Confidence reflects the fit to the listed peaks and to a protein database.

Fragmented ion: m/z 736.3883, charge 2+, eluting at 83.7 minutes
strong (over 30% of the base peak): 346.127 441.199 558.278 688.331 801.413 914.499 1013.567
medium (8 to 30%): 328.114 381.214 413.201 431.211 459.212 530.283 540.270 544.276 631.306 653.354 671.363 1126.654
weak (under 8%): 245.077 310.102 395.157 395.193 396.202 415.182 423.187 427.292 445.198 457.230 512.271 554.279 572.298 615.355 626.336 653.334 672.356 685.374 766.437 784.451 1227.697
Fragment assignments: y3 +FSK (381.21), y4 +Y (544.28), y5 +S (631.31), y6 +G (688.33), y7 +L (801.41), y8 +L (914.50), y9 +V (1013.57), y10 +L (1126.65), y11 +T (1227.70), b2 +ED (245.08), b3 +T (346.13), b4 +L (459.21), b5 +V (558.28), b6 +L (671.36), b7 +L (784.45), b3-H2O (328.11), b4-H2O (441.20), b5-H2O (540.27), b6-H2O (653.35), b7-H2O (766.44), a4 (431.21), a5 (530.28), internal TLVL (427.29)
Top hit: EDTLVLLGSYFSK
Estimated confidence: high, 99%
Modified residues: none
Error: +1.0 ppm
Intensity explained: 87%
Cleavages seen: 9 of 12
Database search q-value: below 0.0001
Neutral mass: 1470.762 Da

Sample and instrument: The sample was sourced from Adineta vaga. Conditions of this sample: material: whole animal soluble protein extract. Proteins were proteolysed with trypsin. The mass spectrometer used for acquisition was timsTOF Pro.